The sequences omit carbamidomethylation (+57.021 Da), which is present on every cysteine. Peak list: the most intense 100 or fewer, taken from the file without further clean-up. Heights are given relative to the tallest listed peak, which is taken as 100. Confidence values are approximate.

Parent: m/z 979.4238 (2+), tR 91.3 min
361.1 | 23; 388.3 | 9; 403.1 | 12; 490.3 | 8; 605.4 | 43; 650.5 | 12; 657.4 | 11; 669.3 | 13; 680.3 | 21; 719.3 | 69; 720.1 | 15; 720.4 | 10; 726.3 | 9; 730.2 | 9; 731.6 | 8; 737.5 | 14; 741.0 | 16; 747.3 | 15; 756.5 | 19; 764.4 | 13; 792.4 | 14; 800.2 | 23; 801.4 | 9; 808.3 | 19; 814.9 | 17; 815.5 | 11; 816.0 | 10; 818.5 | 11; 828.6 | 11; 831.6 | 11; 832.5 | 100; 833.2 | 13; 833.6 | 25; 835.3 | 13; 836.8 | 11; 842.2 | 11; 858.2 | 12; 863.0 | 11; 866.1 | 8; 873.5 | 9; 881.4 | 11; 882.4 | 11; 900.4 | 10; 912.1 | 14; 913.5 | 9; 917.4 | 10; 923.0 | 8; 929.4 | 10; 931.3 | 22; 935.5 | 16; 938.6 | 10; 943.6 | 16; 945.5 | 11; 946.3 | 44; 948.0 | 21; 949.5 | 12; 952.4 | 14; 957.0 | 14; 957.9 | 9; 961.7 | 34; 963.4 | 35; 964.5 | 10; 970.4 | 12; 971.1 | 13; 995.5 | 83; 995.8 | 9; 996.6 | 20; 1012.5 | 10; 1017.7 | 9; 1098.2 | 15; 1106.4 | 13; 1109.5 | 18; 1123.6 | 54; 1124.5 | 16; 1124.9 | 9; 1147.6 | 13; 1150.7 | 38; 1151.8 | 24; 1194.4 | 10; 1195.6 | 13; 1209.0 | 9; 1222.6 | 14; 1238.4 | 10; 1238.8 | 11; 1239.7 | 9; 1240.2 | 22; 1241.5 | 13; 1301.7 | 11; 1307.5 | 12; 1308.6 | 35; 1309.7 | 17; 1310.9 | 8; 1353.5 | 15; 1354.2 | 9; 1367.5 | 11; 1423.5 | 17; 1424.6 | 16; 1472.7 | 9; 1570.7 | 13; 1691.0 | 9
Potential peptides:
1) INCFDNAQYLNDEWR - very strong
Elemental formula: C85H120N24O28S
Theoretical neutral mass: 1956.8425 Da
Mass error: -4.8 ppm
Explained intensity: 43%
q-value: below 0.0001
Protein's organism: Prymnesium parvum
Observed mass: 1956.833 Da
Residues the ladder does not order: W14-R15
Peak labels: 832.5 (y6+); 995.5 (y7+); 719.3 (y5+); 1123.6 (y8+); 946.3 (b8-NH3+); 605.4 (y4+); 1308.6 (y10+); 963.4 (b8+); 361.1 (y2+); 1109.5 (b9-NH3+); 1309.7 (y10+ M+1); 1423.5 (y11+); 1424.6 (y11+ M+1); 1124.5 (y8+ M+1); 1353.5 (b11+); 747.3 (b6-NH3+); 1222.6 (b10-NH3+); 1570.7 (y12+); 835.3 (b7+); 764.4 (b6+); 970.4 (precursor-H2O++); 945.5 (b8-H2O+); 964.5 (b8+ M+1); 1194.4 (y9+); 388.3 (b3+); 923.0 (y14++); 866.1 (y13++); 490.3 (y3+)

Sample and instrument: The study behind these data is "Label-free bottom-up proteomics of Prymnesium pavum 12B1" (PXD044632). Sample organism: Prymnesium parvum. Proteolytic enzyme: trypsin. Peptides were fragmented with CID and the spectra were recorded on Orbitrap Fusion. Fragment masses are of low resolution, good to about 0.5 m/z.